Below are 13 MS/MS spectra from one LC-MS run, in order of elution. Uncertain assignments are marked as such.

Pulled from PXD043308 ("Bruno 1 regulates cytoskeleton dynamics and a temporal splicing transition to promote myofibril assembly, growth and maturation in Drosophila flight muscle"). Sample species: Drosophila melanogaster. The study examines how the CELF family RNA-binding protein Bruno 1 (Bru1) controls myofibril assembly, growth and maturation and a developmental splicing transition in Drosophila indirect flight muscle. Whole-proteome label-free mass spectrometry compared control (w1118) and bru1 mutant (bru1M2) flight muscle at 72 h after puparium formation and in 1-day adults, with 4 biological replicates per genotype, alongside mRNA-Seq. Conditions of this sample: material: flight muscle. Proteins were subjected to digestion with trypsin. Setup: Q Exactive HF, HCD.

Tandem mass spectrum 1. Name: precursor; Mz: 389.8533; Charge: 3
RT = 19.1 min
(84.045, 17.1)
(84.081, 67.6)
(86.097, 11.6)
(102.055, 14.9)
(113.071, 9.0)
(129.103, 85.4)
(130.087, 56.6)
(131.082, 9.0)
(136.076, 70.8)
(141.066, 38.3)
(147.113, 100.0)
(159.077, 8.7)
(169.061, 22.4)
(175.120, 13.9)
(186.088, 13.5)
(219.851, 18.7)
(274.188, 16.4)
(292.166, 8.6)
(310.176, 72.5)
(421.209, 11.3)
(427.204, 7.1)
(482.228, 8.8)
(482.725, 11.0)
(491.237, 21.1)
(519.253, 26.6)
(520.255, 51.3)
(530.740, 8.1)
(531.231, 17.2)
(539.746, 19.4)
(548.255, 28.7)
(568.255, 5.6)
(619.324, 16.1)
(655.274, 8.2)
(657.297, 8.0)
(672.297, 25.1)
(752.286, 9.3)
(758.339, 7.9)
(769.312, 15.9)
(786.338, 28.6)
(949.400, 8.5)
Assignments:
m/z 147.113: y1
m/z 129.103: y1-H2O
m/z 310.176: y2
m/z 136.076: Imm-Y
m/z 84.081: Imm-K-NH3
m/z 130.087: y1-NH3
m/z 548.255: y8(2+)
m/z 169.061: b2-NH3
m/z 491.237: y7(2+)
m/z 539.746: y8-NH3(2+)
m/z 84.045: Imm-E-H2O
m/z 102.055: Imm-E
m/z 186.088: b2
m/z 421.209: y3-H2O
m/z 482.725: y7-NH3(2+)
m/z 482.228: y7-H2O(2+)
m/z 292.166: y2-H2O
m/z 427.204: y6(2+)
m/z 568.255: y4
Match: ANQREEEYK isolated at M+1
Reliability: secure
Molecular formula: C48H75N15O19
Cleavages seen: 6 of 8
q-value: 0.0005

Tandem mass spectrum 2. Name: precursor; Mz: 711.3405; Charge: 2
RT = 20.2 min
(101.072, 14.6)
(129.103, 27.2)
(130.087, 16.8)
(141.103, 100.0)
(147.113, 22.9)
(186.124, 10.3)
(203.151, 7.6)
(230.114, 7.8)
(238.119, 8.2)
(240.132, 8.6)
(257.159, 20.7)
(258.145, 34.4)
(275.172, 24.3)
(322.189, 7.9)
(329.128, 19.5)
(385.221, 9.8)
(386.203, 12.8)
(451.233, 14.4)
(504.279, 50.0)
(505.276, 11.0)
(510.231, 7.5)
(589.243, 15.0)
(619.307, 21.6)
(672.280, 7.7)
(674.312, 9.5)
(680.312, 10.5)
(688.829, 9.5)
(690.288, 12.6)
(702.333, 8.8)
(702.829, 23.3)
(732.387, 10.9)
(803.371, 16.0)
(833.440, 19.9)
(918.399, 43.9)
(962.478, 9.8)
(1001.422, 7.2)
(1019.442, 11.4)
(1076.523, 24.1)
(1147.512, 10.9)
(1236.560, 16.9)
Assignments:
m/z 504.279: y4
m/z 918.399: b7
m/z 258.145: y2-NH3
m/z 129.103: y1-H2O
m/z 275.172: y2
m/z 1076.523: y9
m/z 702.829: precursor-NH3(2+)
m/z 147.113: y1
m/z 619.307: y5
m/z 257.159: y2-H2O
m/z 833.440: y7
m/z 329.128: b2-NH3
m/z 1236.560: y10
m/z 130.087: y1-NH3
m/z 803.371: b6
m/z 589.243: b4
m/z 101.072: Imm-Q
m/z 386.203: y3-NH3
m/z 690.288: b5
m/z 1019.442: b8
m/z 1147.512: b9
m/z 732.387: y6
m/z 186.124: b1
m/z 962.478: y8
m/z 385.221: y3-H2O
m/z 702.333: precursor-H2O(2+)
m/z 230.114: int TQ
m/z 672.280: b5-H2O
m/z 510.231: b8(2+)
Match: [+57.0215]-KC[+57.0215]NETLDTQQK
Reliability: uncertain
Other contenders: K[+57.0215]C[+57.0215]NETLDTQQK (uncertain)

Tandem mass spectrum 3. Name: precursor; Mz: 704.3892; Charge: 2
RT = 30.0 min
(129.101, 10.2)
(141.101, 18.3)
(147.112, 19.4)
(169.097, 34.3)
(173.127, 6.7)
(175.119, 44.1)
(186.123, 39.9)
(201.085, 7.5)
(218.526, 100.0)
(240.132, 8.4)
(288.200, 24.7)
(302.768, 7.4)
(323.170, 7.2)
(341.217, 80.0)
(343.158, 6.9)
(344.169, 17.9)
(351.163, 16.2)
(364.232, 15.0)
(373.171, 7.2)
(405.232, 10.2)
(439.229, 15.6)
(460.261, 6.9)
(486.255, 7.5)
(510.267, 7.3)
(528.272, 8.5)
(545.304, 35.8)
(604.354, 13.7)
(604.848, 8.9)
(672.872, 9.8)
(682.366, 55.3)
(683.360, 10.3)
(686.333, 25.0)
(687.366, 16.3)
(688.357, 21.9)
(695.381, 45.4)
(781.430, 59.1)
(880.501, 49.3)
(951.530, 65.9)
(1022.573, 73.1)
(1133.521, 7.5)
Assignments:
m/z 341.217: int AAVV
m/z 1022.573: y10
m/z 951.530: y9
m/z 781.430: y7
m/z 682.366: y6
m/z 880.501: y8
m/z 695.381: precursor-H2O(2+)
m/z 175.119: y1
m/z 545.304: y5
m/z 288.200: y2
m/z 439.229: b4-H2O
m/z 604.354: y11(2+)
m/z 528.272: b5
m/z 201.085: b2
m/z 510.267: b5-H2O
Match: EAK[+57.0215]AAVVHGAELR
Reliability: favoured

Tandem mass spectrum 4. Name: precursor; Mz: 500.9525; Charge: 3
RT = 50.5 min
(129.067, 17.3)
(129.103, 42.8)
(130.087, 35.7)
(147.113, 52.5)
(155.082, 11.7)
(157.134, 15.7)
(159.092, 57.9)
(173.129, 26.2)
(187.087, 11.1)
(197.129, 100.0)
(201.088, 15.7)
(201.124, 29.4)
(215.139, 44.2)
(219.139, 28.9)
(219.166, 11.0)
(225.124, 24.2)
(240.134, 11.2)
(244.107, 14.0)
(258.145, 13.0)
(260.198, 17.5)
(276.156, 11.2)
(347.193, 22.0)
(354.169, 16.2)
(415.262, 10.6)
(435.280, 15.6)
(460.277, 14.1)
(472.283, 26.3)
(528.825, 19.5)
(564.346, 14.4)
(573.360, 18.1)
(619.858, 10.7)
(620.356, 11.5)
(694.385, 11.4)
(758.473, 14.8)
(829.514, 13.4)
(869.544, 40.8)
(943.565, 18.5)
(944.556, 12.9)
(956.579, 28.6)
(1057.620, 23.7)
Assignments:
m/z 159.092: Imm-W
m/z 147.113: y1
m/z 129.103: y1-H2O
m/z 869.544: y7
m/z 130.087: y1-NH3
m/z 201.124: b2
m/z 956.579: y8
m/z 173.129: a2
m/z 1057.620: y9
m/z 260.198: y2
m/z 435.280: y7(2+)
m/z 258.145: b3
m/z 694.385: y12(2+)
m/z 240.134: b3-H2O
Match: ISGWTSPK[+57.0215]DVILK
Reliability: favoured

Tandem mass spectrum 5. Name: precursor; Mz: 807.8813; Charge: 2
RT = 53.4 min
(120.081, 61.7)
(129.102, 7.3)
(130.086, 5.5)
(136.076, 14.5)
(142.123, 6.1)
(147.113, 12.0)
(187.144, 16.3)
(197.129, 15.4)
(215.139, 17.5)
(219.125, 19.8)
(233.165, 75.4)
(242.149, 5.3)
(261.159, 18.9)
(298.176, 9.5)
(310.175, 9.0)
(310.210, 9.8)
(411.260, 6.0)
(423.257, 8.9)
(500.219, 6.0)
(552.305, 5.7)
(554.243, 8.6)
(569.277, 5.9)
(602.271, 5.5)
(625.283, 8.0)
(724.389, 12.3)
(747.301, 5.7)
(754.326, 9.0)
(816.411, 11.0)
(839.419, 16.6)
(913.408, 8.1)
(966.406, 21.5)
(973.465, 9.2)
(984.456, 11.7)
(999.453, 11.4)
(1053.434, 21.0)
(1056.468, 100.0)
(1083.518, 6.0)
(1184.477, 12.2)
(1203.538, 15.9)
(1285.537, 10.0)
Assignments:
m/z 966.406: y8
m/z 1053.434: y9
m/z 215.139: b2
m/z 187.144: a2
m/z 197.129: b2-H2O
m/z 136.076: Imm-Y
m/z 1184.477: y10
m/z 147.113: y1
m/z 1285.537: y11
m/z 310.210: b3-H2O
m/z 754.326: y6
m/z 554.243: y4
m/z 625.283: y5
m/z 129.102: y1-H2O
m/z 411.260: b4-H2O
m/z 130.086: y1-NH3
Match: LTLTMSPDEAYEDK isolated at M+2
Reliability: secure
Molecular formula: C69H109N15O27S
Cleavages seen: 9 of 13
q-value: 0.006
Protein: Presequence protease, mitochondrial (CG3107, Q9V9E3)
Protein positions: 525-538
Taxon: Drosophila melanogaster

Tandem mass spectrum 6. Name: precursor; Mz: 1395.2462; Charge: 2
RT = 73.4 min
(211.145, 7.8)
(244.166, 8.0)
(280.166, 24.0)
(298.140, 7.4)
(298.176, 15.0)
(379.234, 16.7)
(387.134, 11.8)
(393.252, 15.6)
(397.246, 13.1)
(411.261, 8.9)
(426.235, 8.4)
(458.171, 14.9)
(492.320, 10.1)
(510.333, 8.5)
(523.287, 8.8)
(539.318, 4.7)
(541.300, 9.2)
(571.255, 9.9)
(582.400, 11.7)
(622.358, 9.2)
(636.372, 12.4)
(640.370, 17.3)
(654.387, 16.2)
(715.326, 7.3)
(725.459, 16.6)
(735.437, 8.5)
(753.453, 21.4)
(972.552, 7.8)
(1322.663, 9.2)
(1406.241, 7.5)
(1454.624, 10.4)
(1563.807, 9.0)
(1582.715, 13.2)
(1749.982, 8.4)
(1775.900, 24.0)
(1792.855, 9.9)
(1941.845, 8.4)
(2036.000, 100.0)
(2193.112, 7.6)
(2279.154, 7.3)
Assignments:
m/z 2036.000: y16
m/z 1775.900: y14
m/z 280.166: int PVT-H2O
m/z 753.453: b8
m/z 725.459: a8
m/z 654.387: b7
m/z 393.252: b4-H2O
m/z 298.176: int PVT
m/z 397.246: int PVTV
m/z 636.372: b7-H2O
m/z 582.400: y5
m/z 492.320: b5-H2O
m/z 541.300: int PVTVSG
m/z 1563.807: y12
m/z 411.261: b4
m/z 510.333: b5
m/z 735.437: b8-H2O
m/z 244.166: y2
m/z 972.552: y8
m/z 211.145: b2
m/z 2279.154: y19
Match: IPVTVSGVPYPDLEWYFQDKPIPK isolated at M+1
Reliability: probable
Molecular formula: C135H198N28O36
Cleavages seen: 10 of 23
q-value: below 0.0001
Protein: Protein Obscurin (Obsc, A8DYP0)
Protein positions: 2634-2657
Taxon: Drosophila melanogaster

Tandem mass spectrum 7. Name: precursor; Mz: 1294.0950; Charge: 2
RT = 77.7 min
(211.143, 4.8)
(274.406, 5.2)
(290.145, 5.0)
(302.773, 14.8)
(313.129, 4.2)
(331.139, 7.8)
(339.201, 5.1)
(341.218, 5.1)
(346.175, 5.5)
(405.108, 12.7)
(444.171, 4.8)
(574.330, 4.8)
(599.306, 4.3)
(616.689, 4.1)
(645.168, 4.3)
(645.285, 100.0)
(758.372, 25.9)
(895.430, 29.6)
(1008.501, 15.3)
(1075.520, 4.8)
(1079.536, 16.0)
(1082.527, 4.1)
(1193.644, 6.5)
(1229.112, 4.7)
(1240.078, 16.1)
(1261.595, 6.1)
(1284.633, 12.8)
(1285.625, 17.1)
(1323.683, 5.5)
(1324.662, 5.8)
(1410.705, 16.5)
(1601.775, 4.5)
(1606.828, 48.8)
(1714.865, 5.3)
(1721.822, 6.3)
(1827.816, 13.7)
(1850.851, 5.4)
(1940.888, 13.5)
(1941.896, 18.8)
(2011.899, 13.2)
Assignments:
m/z 645.285: y5
m/z 1606.828: y14
m/z 895.430: y7
m/z 758.372: y6
m/z 1941.896: b17 M+1
m/z 1410.705: y12
m/z 1079.536: y9
m/z 1008.501: y8
m/z 1827.816: b16
m/z 1940.888: b17
m/z 405.108: int C[+57.0215]ED
m/z 331.139: b3
m/z 1721.822: y15
m/z 1323.683: y11
m/z 290.145: y2
m/z 211.143: int IP
m/z 444.171: b4-H2O
m/z 313.129: b3-H2O
Match: GWSMLC[+57.0215]EDPVSMLALHIPEEDR isolated at M+2
Reliability: secure
Molecular formula: C111H173N29O36S3
Cleavages seen: 11 of 21
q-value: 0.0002
Protein: Ryanodine receptor (RyR, Q24498)
Protein positions: 1727-1748
Taxon: Drosophila melanogaster

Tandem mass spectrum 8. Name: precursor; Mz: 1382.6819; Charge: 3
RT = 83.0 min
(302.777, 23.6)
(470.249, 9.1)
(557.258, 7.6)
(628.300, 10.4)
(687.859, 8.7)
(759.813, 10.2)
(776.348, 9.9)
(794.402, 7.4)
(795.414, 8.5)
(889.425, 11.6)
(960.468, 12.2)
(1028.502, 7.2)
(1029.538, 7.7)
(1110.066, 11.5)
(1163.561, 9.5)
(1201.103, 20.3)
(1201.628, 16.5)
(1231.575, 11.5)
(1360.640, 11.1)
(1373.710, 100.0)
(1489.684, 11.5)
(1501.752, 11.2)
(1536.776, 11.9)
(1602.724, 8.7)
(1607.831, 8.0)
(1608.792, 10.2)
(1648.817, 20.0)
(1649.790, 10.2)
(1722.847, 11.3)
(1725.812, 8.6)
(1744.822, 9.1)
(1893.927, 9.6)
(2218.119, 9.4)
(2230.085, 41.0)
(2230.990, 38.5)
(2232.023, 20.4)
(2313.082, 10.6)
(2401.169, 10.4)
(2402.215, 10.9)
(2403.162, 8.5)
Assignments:
m/z 1373.710: y12
m/z 1201.103: y22(2+)
m/z 1536.776: y13
m/z 1722.847: y15
m/z 2401.169: y22
m/z 1163.561: y10
m/z 470.249: y3
m/z 1725.812: b17-H2O
m/z 795.414: y14-H2O(2+)
m/z 1607.831: y14
Match: FNGPPSAVIDFDTPEGVPSPVQGLDAYPLGSSAFMLHWK isolated at M+2
Reliability: uncertain
Other contenders: FN[+0.9840]GPPSAVIDFDTPEGVPSPVQGLDAYPLGSSAFMLHWK isolated at M+1 (outside chance)

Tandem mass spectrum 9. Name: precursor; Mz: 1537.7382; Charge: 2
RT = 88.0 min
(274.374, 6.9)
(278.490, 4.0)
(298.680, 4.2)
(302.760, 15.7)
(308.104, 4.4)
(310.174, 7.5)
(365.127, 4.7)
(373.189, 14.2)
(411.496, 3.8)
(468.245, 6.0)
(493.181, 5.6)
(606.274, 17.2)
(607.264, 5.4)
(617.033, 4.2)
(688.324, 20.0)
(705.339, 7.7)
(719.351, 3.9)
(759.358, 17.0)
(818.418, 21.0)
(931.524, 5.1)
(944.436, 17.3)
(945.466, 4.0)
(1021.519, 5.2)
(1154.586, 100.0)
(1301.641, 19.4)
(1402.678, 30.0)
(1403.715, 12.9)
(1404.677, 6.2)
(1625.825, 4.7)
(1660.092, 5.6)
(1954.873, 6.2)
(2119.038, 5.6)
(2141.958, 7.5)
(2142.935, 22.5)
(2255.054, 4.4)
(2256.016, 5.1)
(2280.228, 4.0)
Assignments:
m/z 1154.586: y11
m/z 1402.678: y13
m/z 818.418: b7
m/z 688.324: y6
m/z 1301.641: y12
m/z 944.436: y9
m/z 759.358: y7
m/z 373.189: b3
m/z 705.339: b6
m/z 310.174: y2
m/z 2141.958: y19
m/z 468.245: y4
m/z 493.181: int C[+57.0215]FGQ
m/z 931.524: b8
m/z 365.127: int C[+57.0215]FG
m/z 308.104: int C[+57.0215]F
m/z 2255.054: y20
Match: VIC[+57.0215]FGQLLGMC[+57.0215]DYITFPLGQAGYSAYK isolated at M+2
Reliability: probable
Molecular formula: C141H210N32O39S3
Cleavages seen: 12 of 26
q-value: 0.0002
Protein: Proline dehydrogenase 1, mitochondrial (slgA, Q04499)
Protein positions: 596-622
Taxon: Drosophila melanogaster

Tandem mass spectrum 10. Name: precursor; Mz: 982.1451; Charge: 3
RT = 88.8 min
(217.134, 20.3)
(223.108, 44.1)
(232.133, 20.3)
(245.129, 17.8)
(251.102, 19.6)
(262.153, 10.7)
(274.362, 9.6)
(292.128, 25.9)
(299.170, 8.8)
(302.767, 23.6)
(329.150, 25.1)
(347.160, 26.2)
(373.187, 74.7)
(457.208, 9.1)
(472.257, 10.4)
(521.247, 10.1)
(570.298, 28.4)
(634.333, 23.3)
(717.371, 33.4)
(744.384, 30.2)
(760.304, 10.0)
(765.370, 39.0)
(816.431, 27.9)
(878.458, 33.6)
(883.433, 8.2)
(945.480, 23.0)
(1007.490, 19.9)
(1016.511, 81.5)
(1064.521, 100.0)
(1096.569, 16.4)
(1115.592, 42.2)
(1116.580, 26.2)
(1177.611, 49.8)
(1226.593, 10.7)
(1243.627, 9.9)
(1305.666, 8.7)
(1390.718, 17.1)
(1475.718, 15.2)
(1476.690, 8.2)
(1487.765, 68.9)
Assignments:
m/z 1064.521: y9
m/z 373.187: int MLQ
m/z 1177.611: y10
m/z 223.108: a2
m/z 765.370: y6
m/z 878.458: y7
m/z 292.128: int GFS
m/z 634.333: y5
m/z 1007.490: y8
m/z 251.102: b2
m/z 245.129: y2-NH3
m/z 1475.718: b14
m/z 262.153: y2
m/z 521.247: y4
m/z 299.170: int QLG
m/z 1305.666: y11
m/z 883.433: y16-NH3(2+)
Match: SYEPIVMHGFSVGAYQLGEIMLQMSR isolated at M+1
Reliability: probable
Molecular formula: C131H203N33O38S3
Cleavages seen: 11 of 25
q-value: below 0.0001
Protein: LD15586p (l(2)k09913, Q7K274)
Protein positions: 208-233
Taxon: Drosophila melanogaster

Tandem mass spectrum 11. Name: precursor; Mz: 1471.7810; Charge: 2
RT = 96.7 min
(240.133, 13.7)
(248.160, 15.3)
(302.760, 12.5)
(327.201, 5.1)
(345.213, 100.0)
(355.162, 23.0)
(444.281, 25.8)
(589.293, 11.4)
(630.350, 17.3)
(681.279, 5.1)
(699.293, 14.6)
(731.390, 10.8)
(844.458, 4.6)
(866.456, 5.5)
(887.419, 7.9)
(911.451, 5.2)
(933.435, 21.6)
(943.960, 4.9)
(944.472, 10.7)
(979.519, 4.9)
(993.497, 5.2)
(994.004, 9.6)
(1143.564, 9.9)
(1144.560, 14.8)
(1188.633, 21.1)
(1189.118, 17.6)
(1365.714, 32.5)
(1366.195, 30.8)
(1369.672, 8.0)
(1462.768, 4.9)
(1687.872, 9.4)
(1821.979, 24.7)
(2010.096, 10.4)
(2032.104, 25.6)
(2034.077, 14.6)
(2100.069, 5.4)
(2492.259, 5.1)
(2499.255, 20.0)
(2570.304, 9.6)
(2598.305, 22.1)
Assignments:
m/z 345.213: y3
m/z 1365.714: y26(2+)
m/z 444.281: y4
m/z 355.162: int PAAD
m/z 2598.305: b25
m/z 933.435: b10
m/z 1188.633: y22(2+)
m/z 2499.255: b24
m/z 630.350: y6
m/z 248.160: y2
m/z 240.133: int PAA
m/z 731.390: y7
m/z 2010.096: y18
m/z 1143.564: b12
m/z 1369.672: b14
m/z 327.201: y3-H2O
m/z 1462.768: precursor-H2O(2+)
Match: VLPAADGGTEPLPEGLFWLLLTGEVPTK plus a sodium ion in place of a proton (+21.982 Da), site not determined
Reliability: uncertain

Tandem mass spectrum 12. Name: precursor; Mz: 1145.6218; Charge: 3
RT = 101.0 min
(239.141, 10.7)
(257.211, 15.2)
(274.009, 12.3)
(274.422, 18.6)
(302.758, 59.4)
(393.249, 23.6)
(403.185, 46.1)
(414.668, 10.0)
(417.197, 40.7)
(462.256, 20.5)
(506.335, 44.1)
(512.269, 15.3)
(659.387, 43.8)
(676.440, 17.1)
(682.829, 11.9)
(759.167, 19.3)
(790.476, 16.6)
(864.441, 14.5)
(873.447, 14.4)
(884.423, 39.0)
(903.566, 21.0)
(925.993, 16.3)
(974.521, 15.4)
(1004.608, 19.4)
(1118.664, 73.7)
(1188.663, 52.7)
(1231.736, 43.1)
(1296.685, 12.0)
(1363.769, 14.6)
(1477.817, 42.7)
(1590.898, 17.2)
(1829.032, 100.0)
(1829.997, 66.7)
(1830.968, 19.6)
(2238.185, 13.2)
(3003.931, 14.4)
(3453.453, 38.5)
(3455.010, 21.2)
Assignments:
m/z 1118.664: y10
m/z 1188.663: b11
m/z 506.335: y4
m/z 659.387: int PPIHIT
m/z 1231.736: y11
m/z 1477.817: y13
m/z 417.197: b4
m/z 393.249: y3
m/z 903.566: y8
m/z 1004.608: y9
m/z 1590.898: y14
m/z 676.440: y6
m/z 790.476: y7
m/z 974.521: b9
m/z 512.269: b5-H2O
Match: LTSDLPPIHITPPSMGSVLDMLNTINGILFVK isolated at M+1
Reliability: probable
Molecular formula: C156H257N37O45S2
Cleavages seen: 13 of 31
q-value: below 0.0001
Protein: Protein clueless (clu, A1ZAB5)
Protein positions: 1342-1373
Taxon: Drosophila melanogaster

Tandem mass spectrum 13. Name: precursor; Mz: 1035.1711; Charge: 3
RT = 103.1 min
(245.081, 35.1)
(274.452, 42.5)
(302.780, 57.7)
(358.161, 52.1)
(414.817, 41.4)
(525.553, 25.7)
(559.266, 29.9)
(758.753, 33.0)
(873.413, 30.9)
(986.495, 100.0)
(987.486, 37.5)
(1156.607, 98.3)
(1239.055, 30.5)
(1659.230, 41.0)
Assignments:
m/z 986.495: y8
m/z 1156.607: y10
m/z 358.161: b3
m/z 245.081: b2
m/z 873.413: y7
Match: EDLVDM[+15.9949]FIVHTMEEIQGLIQAHDQFK isolated at M+1
Reliability: outside chance
Other contenders: EDLVDMFIVHTM[+15.9949]EEIQGLIQAHDQFK isolated at M+1 (outside chance)